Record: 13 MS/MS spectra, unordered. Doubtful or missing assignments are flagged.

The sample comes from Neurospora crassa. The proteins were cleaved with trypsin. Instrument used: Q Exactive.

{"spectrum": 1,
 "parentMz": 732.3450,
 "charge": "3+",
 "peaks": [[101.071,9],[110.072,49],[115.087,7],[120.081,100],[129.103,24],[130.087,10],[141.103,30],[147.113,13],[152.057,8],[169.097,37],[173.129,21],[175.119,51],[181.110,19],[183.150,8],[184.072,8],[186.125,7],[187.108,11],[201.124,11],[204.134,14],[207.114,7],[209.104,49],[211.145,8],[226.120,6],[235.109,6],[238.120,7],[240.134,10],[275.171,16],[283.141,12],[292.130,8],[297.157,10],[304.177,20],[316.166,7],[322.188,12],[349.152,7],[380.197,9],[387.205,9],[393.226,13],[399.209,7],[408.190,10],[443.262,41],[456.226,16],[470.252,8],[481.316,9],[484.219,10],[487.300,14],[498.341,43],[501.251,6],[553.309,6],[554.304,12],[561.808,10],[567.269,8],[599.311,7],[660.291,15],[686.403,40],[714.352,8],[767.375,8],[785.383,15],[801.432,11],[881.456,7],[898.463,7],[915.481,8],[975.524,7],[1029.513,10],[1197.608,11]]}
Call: QFGS(+79.97)VSSVNSFSGFLQPAAGK
Assignment confidence: uncertain, 40%
Close rivals: QFGSVSS(+79.97)VNSFSGFLQPAAGK (outside chance, 20%); QFGSVS(+79.97)SVNSFSGFLQPAAGK (outside chance, 20%); QFGSVSSVNS(+79.97)FSGFLQPAAGK (outside chance, 10%)
These differ only in where the modification sits.
Precursor neutral mass: 2194.013 Da
Fragment matches for the first candidate: 101.071: a1, 120.081: imm(F), 129.103: y1-18, 130.087: y1-17, 147.113: y1, 186.125: y2-18, 187.108: y2-17, 204.134: y2, 240.134: internal-PAA, 275.171: y3, 292.130: internal-FSG, 297.157: internal-QPA, 349.152: internal-NSF, 443.262: y5, 501.251: b5-98, 975.524: y10

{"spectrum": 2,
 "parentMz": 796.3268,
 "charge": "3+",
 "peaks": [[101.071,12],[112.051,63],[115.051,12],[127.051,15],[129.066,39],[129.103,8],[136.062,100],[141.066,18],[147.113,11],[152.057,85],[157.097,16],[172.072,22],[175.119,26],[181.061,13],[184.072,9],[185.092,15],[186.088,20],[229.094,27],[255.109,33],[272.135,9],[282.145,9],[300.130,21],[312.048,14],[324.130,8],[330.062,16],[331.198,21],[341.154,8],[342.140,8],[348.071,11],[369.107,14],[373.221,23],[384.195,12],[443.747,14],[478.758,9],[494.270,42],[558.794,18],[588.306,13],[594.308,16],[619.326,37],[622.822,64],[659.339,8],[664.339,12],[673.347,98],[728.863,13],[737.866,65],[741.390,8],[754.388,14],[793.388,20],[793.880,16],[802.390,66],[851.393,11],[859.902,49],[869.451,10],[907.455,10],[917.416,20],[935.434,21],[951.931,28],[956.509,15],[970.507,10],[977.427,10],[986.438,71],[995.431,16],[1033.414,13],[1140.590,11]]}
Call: AGGNSS(+79.97)DDEETGAETGAGTARPTR
Assignment confidence: probable, 90%
Close rivals: AGGNS(+79.97)SDDEETGAETGAGTARPTR (outside chance, 10%)
These differ only in where the modification sits.
Modifications: phosphorylation on S6; Theoretical neutral mass: 2385.9670 Da; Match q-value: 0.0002; Precursor neutral mass: 2385.959 Da; Residues the ladder does not order: A1-G2, S5-S6, G16-R21, P22-T23
Fragment matches for the first candidate: 101.071: a2, 115.051: internal-GG, 129.066: b2, 172.072: internal-GN, 175.119: y1, 186.088: b3, 229.094: internal-GGN, 272.135: a4, 300.130: b4, 373.221: y3, 443.747: y9^2+, 494.270: y10^2+, 558.794: y11^2+, 594.308: y12^2+, 622.822: y13^2+, 664.339: y14-18^2+, 673.347: y14^2+, 728.863: y15-18^2+, 737.866: y15^2+, 793.388: y16-18^2+, 793.880: y16-17^2+, 802.390: y16^2+, 851.393: y17-17^2+, 859.902: y17^2+, 869.451: y9-17, 917.416: y18^2+, 951.931: y19-98^2+, 970.507: y10-17, 995.431: y20-98^2+

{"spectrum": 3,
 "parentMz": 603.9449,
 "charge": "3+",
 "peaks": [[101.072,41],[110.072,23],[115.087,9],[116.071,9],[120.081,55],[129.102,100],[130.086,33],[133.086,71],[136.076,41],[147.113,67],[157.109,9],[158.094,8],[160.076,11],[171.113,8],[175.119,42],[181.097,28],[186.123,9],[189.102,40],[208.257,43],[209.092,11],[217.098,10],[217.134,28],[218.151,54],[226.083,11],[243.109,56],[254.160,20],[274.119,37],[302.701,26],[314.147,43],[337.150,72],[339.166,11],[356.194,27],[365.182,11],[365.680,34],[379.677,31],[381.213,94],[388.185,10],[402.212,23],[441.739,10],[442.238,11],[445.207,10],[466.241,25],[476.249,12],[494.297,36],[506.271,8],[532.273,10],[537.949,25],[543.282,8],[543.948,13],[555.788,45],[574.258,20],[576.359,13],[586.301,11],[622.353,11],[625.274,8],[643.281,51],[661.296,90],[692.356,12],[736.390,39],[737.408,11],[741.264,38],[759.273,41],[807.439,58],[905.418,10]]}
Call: S(+79.97)FGKGDSPFANQIYAK
Assignment confidence: secure, 98%
Modifications: phosphorylation on S1; Theoretical neutral mass: 1808.8135 Da; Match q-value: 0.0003; Precursor neutral mass: 1808.813 Da; Residues the ladder does not order: S1-S7, P8-F9
Fragment matches: 101.072: imm(Q), 120.081: imm(F), 129.102: y1-18, 130.086: y1-17, 136.076: imm(Y), 147.113: y1, 186.123: internal-GK, 217.098: b2-98, 218.151: y2, 243.109: internal-NQ, 274.119: b3-98, 314.147: internal-ANQ, 356.194: internal-NQI, 379.677: b8-98^2+, 381.213: y3, 388.185: internal-KGDS, 402.212: b4-98, 476.249: internal-QIYA, 494.297: y4, 574.258: b6-98, 622.353: y5, 661.296: b7-98, 736.390: y6, 741.264: b7-18, 759.273: b7, 807.439: y7, 905.418: b9-98

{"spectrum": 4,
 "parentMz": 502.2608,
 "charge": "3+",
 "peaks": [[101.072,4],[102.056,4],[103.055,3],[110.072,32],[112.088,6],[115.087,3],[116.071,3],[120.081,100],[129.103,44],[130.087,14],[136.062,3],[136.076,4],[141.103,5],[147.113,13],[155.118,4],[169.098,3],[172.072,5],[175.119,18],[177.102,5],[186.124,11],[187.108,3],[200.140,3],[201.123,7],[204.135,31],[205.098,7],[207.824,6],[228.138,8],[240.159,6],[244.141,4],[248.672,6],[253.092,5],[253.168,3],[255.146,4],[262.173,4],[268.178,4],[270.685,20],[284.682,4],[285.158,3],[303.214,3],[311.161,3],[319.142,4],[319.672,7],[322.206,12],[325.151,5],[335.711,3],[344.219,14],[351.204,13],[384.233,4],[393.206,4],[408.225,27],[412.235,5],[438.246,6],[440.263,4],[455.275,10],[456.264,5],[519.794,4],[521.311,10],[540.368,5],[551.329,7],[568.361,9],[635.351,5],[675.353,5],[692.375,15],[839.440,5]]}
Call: KRTS(+79.97)IFGNLGFGK
Assignment confidence: favoured, 70%
Close rivals: KRT(+79.97)SIFGNLGFGK (outside chance, 30%)
These differ only in where the modification sits.
Precursor neutral mass: 1503.761 Da
Fragment matches for the first candidate: 112.088: imm(R-17), 120.081: imm(F), 129.103: y1-18, 130.087: y1-17, 147.113: y1, 172.072: internal-GN, 177.102: internal-FG-28, 186.124: y2-18, 187.108: y2-17, 204.135: y2, 205.098: internal-FG, 228.138: b4-98^2+, 268.178: b2-17, 284.682: b5-98^2+, 285.158: internal-GNL, 319.142: internal-FGN, 351.204: y3, 408.225: y4, 455.275: b4-98, 521.311: y5, 568.361: b5-98, 635.351: y6, 675.353: y7-17, 692.375: y7, 839.440: y8

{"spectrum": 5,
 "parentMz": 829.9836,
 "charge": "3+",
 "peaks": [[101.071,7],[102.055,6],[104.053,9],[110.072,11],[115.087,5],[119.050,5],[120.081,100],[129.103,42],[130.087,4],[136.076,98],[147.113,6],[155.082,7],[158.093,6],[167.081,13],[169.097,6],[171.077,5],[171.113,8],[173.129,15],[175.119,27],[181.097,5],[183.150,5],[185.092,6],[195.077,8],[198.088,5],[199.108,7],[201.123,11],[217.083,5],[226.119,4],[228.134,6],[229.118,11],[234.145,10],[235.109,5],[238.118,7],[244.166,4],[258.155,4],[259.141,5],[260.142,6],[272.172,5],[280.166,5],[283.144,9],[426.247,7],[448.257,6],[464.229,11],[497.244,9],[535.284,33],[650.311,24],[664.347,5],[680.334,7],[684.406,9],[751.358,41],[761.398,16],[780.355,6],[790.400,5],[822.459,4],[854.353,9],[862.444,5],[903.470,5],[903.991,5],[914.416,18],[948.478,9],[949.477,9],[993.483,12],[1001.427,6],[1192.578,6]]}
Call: MKYTFS(+79.97)DDEDDFYTDSTATR
Assignment confidence: outside chance, 35%
Close rivals: MKYT(+79.97)FSDDEDDFYTDSTATR (outside chance, 30%); MKY(+79.97)TFSDDEDDFYTDSTATR (outside chance, 25%)
These differ only in where the modification sits.
Precursor neutral mass: 2486.929 Da
Fragment matches for the first candidate: 102.055: imm(E), 104.053: imm(M), 120.081: imm(F), 136.076: imm(Y), 158.093: y1-17, 175.119: y1, 217.083: internal-TD, 258.155: y2-18, 259.141: y2-17, 260.142: b2, 535.284: y5, 650.311: y6, 751.358: y7, 914.416: y8

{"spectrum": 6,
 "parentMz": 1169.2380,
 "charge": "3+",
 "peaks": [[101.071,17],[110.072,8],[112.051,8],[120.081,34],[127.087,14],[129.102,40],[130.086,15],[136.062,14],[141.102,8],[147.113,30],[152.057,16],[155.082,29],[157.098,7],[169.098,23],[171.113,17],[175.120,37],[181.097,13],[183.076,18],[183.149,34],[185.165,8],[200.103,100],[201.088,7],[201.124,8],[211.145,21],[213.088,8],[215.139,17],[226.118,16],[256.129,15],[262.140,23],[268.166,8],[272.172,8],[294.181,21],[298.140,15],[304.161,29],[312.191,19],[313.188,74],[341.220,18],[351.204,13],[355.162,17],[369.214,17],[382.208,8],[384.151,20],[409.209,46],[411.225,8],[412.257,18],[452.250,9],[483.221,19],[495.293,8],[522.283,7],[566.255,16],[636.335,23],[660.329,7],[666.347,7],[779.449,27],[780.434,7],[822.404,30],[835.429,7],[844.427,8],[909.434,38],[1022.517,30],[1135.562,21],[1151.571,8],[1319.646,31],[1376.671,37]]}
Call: AQLVGAGS(+79.97)LPNGDVTLSTGPLTGPAELSGENIFDK
Assignment confidence: outside chance, 35%
Close rivals: AQLVGAGSLPNGDVTLS(+79.97)TGPLTGPAELSGENIFDK (outside chance, 25%); AQLVGAGSLPNGDVT(+79.97)LSTGPLTGPAELSGENIFDK (outside chance, 20%); AQLVGAGSLPNGDVTLST(+79.97)GPLTGPAELSGENIFDK (outside chance, 10%)
These differ only in where the modification sits.
Precursor neutral mass: 3504.692 Da
Fragment matches for the first candidate: 101.071: imm(Q), 120.081: imm(F), 127.087: internal-GP-28, 129.102: y1-18, 130.086: y1-17, 141.102: internal-PA-28, 147.113: y1, 155.082: internal-GP, 157.098: internal-VG, 169.098: internal-PA, 183.076: b2-17, 183.149: internal-LP-28, 200.103: b2, 201.088: internal-AE, 201.124: internal-VT, 211.145: internal-LP, 215.139: internal-TL, 226.118: internal-GPA, 256.129: internal-TGP, 262.140: y2, 268.166: internal-GPL, 294.181: internal-PLT-18, 298.140: internal-PAE, 312.191: internal-PLT, 313.188: b3, 341.220: internal-QLV, 355.162: internal-GPAE, 369.214: internal-TGPL, 382.208: internal-LPNG, 384.151: internal-PNGD, 409.209: y3, 411.225: internal-PAEL, 412.257: b4, 452.250: b5-17, 483.221: internal-PNGDV, 636.335: y5, 660.329: y12^2+, 779.449: b9-98, 822.404: y7, 835.429: y16-18^2+, 844.427: y16^2+, 909.434: y8, 1022.517: y9, 1151.571: y10, 1319.646: y12, 1376.671: y13

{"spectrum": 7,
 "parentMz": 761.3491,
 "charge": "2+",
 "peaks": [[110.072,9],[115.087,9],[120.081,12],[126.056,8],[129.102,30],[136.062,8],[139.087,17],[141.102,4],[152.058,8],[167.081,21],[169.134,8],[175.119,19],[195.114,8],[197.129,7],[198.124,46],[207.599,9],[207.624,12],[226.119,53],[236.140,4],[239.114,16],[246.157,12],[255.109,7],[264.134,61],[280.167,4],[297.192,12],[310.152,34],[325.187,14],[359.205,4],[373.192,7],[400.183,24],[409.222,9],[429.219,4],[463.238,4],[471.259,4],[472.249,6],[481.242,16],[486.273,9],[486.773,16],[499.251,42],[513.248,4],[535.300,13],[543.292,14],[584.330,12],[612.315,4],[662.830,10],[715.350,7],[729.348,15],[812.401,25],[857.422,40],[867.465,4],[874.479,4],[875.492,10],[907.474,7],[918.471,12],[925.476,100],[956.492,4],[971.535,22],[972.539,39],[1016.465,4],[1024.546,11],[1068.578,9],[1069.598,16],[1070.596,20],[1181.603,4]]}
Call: S(+79.97)DSKVPVGEAPEAR
Assignment confidence: probable, 85%
Close rivals: SDS(+79.97)KVPVGEAPEAR (outside chance, 15%)
These differ only in where the modification sits.
Modifications: phosphorylation on S1; Theoretical neutral mass: 1520.6872 Da; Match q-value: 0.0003; Precursor neutral mass: 1520.684 Da; Residues the ladder does not order: S1-K4, P6-V7, G8-E9, P11-E12
Fragment matches for the first candidate: 175.119: y1, 246.157: y2, 400.183: b4-98, 463.238: y9^2+, 472.249: y4, 499.251: b5-98, 543.292: y5, 729.348: y7, 907.474: y9-18, 925.476: y9, 1024.546: y10

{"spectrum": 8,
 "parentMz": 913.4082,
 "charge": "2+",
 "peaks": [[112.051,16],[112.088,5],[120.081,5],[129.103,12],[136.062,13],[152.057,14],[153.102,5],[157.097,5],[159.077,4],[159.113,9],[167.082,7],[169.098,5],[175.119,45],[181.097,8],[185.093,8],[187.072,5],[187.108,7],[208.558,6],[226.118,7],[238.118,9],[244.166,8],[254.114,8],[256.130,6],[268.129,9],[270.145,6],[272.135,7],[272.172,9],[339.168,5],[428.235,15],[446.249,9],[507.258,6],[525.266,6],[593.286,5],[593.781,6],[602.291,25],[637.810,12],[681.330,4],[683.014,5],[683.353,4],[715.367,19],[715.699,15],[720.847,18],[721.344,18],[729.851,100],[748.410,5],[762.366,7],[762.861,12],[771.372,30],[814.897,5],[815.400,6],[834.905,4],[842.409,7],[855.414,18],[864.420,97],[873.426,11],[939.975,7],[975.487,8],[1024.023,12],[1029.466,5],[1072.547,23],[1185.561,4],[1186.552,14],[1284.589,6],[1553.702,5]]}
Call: SVT(+79.97)PSAPSSVTNGDRDR
Assignment confidence: probable, 85%
Modifications: phosphorylation on T3; Theoretical neutral mass: 1824.8003 Da; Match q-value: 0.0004; Precursor neutral mass: 1824.802 Da; Residues the ladder does not order: S1-V2, P7-D14, R15-D16
Fragment matches: 112.088: imm(R-17), 157.097: internal-PS-28, 159.077: internal-SA, 159.113: a2, 167.082: internal-PS-18, 169.098: b2-18, 175.119: y1, 185.093: internal-PS, 187.108: b2, 238.118: internal-PSA-18, 256.130: internal-PSA, 270.145: b3-98, 272.135: y2-18, 428.235: y3-18, 446.249: y3, 525.266: b6-98, 593.286: y11-18^2+, 593.781: y11-17^2+, 602.291: y11^2+, 637.810: y12^2+, 681.330: y13^2+, 720.847: y14-18^2+, 721.344: y14-17^2+, 729.851: y14^2+, 771.372: y15-98^2+, 864.420: p-98^2+, 1185.561: y11-18, 1186.552: y11-17

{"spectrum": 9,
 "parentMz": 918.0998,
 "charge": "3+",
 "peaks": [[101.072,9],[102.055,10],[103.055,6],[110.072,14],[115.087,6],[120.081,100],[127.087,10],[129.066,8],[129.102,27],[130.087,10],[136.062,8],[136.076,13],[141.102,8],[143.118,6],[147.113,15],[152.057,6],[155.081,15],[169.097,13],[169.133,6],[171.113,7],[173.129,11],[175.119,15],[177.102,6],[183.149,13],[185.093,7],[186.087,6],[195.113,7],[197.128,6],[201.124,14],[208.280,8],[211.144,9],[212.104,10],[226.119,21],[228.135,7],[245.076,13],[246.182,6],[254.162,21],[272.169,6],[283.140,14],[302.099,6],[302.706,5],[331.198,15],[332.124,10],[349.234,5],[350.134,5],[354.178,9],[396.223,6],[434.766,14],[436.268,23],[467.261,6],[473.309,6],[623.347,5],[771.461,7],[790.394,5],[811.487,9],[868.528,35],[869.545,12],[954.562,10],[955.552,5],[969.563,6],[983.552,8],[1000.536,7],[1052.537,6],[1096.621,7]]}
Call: ISIGDEYDADEDEGFIDPGQINLVK
Assignment confidence: probable, 90%
Modifications: none; Theoretical neutral mass: 2751.2763 Da; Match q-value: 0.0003; Precursor neutral mass: 2751.278 Da; Residues the ladder does not order: I1-S2, I3-I16, P18-I21, N22-L23
Fragment matches: 101.072: imm(Q), 102.055: imm(E), 120.081: imm(F), 129.102: y1-18, 130.087: y1-17, 136.076: imm(Y), 147.113: y1, 173.129: a2, 201.124: b2, 246.182: y2, 283.140: internal-PGQ, 302.099: internal-GDE, 350.134: internal-YDA, 396.223: internal-PGQI, 434.766: y8^2+, 473.309: y4, 868.528: y8, 983.552: y9

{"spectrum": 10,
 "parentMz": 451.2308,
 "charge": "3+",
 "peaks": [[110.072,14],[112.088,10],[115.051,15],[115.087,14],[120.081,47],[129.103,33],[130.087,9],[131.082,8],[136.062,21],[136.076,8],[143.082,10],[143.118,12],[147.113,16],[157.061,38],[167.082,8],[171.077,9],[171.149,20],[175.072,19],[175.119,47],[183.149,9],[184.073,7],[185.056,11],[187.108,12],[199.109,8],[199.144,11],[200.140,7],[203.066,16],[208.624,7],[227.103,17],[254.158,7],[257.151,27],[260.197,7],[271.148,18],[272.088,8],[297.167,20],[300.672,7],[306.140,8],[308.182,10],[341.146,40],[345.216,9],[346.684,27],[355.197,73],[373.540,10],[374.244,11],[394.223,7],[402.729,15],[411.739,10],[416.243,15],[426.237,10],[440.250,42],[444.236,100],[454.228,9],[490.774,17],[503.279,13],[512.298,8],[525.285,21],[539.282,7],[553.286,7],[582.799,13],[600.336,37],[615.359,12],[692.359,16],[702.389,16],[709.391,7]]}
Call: ARS(+79.97)FPLPENLK
Assignment confidence: secure, 99%
Modifications: phosphorylation on S3; Theoretical neutral mass: 1350.6697 Da; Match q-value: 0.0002; Precursor neutral mass: 1350.671 Da; Residues the ladder does not order: A1-L6
Fragment matches: 112.088: imm(R-17), 120.081: imm(F), 129.103: y1-18, 130.087: y1-17, 147.113: y1, 260.197: y2, 271.148: b5-98^2+, 297.167: b3-98, 300.672: y5^2+, 341.146: internal-PEN, 374.244: y3, 444.236: b4-98, 454.228: internal-LPEN, 503.279: y4, 600.336: y5

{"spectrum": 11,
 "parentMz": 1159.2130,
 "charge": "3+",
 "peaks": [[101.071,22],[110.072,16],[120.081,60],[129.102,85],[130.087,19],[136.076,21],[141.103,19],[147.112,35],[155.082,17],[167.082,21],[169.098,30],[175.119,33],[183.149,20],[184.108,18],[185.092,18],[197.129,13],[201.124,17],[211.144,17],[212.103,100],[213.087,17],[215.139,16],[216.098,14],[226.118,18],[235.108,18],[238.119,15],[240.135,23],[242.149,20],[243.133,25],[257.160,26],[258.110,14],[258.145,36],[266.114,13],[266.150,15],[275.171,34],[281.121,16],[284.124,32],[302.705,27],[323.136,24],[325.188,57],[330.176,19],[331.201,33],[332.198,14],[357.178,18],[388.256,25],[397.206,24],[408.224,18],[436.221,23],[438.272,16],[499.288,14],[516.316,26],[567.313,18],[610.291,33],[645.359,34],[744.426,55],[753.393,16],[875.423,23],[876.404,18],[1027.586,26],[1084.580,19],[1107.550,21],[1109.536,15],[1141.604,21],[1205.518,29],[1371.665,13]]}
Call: KSNPNS(+79.97)PATVEPNLLEADFDDGGPSVVEQIQK
Assignment confidence: favoured, 80%
Close rivals: KSNPNSPAT(+79.97)VEPNLLEADFDDGGPSVVEQIQK (outside chance, 5%)
These differ only in where the modification sits.
Precursor neutral mass: 3474.617 Da
Fragment matches for the first candidate: 101.071: imm(Q), 120.081: imm(F), 129.102: y1-18, 130.087: y1-17, 147.112: y1, 212.103: internal-GGP, 257.160: y2-18, 258.145: y2-17, 275.171: y2, 325.188: internal-PNL, 330.176: b3, 357.178: internal-VEQ, 388.256: y3, 438.272: internal-PNLL, 499.288: y4-17, 516.316: y4, 567.313: internal-PNLLE, 610.291: b6-98, 645.359: y5, 744.426: y6, 1027.586: y9, 1084.580: y10, 1107.550: b11-98, 1141.604: y11, 1205.518: b11, 1371.665: y13

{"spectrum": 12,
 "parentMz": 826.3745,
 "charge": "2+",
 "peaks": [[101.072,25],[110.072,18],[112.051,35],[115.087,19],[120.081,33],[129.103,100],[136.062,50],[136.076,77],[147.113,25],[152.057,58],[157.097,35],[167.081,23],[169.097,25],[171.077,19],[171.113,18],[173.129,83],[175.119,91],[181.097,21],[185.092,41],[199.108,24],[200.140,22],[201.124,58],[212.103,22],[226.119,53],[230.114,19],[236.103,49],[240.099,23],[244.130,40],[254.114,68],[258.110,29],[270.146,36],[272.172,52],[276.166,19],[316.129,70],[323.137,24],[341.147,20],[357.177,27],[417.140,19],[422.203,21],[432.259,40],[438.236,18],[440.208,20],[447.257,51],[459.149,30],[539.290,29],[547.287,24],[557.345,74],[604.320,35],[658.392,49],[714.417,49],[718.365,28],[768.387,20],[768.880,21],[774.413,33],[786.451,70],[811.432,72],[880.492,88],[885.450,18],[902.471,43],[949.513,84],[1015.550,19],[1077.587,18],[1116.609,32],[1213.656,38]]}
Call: (+42.01)-S(+79.97)SYDKYQTPLATR
Assignment confidence: uncertain, 60%
Close rivals: (+42.01)-SS(+79.97)YDKYQTPLATR (outside chance, 25%); (+42.01)-SSY(+79.97)DKYQTPLATR (outside chance, 10%)
These differ only in where the modification sits.
Precursor neutral mass: 1650.734 Da
Fragment matches for the first candidate: 101.072: imm(Q), 136.076: imm(Y), 175.119: y1, 276.166: y2, 557.345: y5, 658.392: y6, 786.451: y7, 949.513: y8

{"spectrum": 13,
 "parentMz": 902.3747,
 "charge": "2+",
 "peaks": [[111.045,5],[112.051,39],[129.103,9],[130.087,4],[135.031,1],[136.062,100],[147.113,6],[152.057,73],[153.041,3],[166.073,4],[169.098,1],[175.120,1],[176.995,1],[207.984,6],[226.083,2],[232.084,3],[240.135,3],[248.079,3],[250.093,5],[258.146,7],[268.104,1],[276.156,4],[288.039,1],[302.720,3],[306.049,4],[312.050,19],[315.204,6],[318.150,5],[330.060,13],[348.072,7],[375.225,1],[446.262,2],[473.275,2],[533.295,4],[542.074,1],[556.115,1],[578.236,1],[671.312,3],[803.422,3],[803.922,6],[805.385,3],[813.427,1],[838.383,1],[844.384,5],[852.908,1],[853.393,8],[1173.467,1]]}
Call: ASSRAT(+79.97)DASNDDSAVEK
Assignment confidence: outside chance, 30%
Close rivals: ASS(+79.97)RATDASNDDSAVEK (outside chance, 20%); AS(+79.97)SRATDASNDDSAVEK (outside chance, 20%); ASSRATDAS(+79.97)NDDSAVEK (outside chance, 20%)
These differ only in where the modification sits.
Precursor neutral mass: 1802.735 Da
Fragment matches for the first candidate: 129.103: y1-18, 130.087: y1-17, 147.113: y1, 258.146: y2-18, 276.156: y2, 375.225: y3, 446.262: y4, 533.295: y5, 671.312: b7-98, 853.393: p-98^2+